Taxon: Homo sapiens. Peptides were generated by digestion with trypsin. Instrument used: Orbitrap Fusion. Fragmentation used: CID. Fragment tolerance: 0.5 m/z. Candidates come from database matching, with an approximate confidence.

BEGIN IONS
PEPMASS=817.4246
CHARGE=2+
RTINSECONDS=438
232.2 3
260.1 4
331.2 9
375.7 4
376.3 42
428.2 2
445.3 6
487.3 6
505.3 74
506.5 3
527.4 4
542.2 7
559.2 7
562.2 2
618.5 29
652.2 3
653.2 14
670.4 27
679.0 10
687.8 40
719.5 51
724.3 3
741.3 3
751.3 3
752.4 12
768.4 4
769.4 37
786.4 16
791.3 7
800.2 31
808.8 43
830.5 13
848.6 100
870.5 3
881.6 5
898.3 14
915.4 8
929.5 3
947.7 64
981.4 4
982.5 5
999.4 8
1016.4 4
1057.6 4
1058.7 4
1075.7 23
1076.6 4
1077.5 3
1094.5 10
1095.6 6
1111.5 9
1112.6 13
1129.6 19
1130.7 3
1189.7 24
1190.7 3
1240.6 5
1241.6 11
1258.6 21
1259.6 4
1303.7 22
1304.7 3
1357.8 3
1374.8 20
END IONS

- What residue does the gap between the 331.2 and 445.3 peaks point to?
  Gap of 114.1 observed, consistent with residue mass 114.0 for asparagine (N).

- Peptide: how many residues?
  12 residues long.

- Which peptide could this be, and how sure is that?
  1) C(+57.02)VANNQVETLEK(+229.16), almost certain, 99%

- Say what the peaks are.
  a2 = 232.2, b2 = 260.1, b3 = 331.2, y1 = 376.3, b4-NH3 = 428.2, b4 = 445.3, y2-H2O = 487.3, y2 = 505.3, y2 13C = 506.5, b5-NH3 = 542.2, b5 = 559.2, y3 = 618.5, b6-NH3 = 670.4, y10-H2O²⁺ = 679.0, y10²⁺ = 687.8, y4 = 719.5, b7-H2O = 768.4, b7-NH3 = 769.4, b7 = 786.4, parent-H2O²⁺ = 808.8, y5-H2O = 830.5, y5 = 848.6, b8-NH3 = 898.3, b8 = 915.4, y6 = 947.7, b9-NH3 = 999.4, b9 = 1016.4, y7-H2O = 1057.6, y7-NH3 = 1058.7, y7 = 1075.7, y7 13C = 1076.6, b10-H2O = 1111.5, b10-NH3 = 1112.6, b10 = 1129.6, b10 13C = 1130.7, y8 = 1189.7, y8 13C = 1190.7, b11-H2O = 1240.6, b11-NH3 = 1241.6, b11 = 1258.6, b11 13C = 1259.6, y9 = 1303.7, y9 13C = 1304.7, y10-NH3 = 1357.8, y10 = 1374.8